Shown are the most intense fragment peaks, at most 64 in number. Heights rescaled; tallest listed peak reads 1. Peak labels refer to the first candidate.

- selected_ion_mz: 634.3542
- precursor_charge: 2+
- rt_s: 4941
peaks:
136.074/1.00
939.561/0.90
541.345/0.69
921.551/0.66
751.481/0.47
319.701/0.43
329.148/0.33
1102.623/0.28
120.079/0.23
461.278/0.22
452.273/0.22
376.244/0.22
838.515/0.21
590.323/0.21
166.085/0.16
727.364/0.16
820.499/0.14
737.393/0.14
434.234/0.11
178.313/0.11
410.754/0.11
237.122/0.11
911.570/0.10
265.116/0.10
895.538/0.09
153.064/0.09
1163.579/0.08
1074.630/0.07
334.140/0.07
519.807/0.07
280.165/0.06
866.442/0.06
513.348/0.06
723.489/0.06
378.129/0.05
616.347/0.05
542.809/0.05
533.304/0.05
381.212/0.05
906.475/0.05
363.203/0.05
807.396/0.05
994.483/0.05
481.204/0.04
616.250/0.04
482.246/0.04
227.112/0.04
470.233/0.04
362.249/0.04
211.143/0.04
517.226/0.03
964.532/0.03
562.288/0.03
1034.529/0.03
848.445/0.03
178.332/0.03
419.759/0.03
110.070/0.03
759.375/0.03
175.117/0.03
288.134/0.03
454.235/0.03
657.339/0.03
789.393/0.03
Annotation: y1 at 166.09, y2 at 329.15, y4 at 517.23, y6 at 727.36, b5 at 541.35, b6++ at 319.70, b7 at 751.48, b7++ at 376.24, b8 at 838.52, b8++ at 419.76, b9 at 939.56, b10 at 1102.62, b8-H2O at 820.50, b8-H2O++ at 410.75, b9-H2O at 921.55, b9-H2O++ at 461.28, b10-H2O++ at 542.81, a5 at 513.35, a7 at 723.49, a9 at 911.57, a10 at 1074.63, internal LP at 211.14, internal TY-CO at 237.12, internal TY at 265.12, internal PLSTY at 562.29, Imm-F at 120.08, Imm-Y at 136.07
Proposed peptides:
#1 RLTGLPLSTYF | 0.99
Modified residues: none
Molecular formula: C60H94N14O16
Monoisotopic mass: 1266.6972 Da
Precursor mass error: -2.7 ppm
Cleavages seen: 6 of 10
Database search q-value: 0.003
Neutral mass: 1266.694 Da
Specificity: one end was not made by the enzyme

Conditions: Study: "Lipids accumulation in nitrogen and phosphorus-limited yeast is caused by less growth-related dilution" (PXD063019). The study's record names Yarrowia lipolytica and Rhodotorula toruloides. The sample: strain: IFO0880; material: cells; method: label-free data-dependent acquisition, Orbitrap Fusion Lumos. Proteins were cut into peptides with trypsin. Fragmentation used: HCD.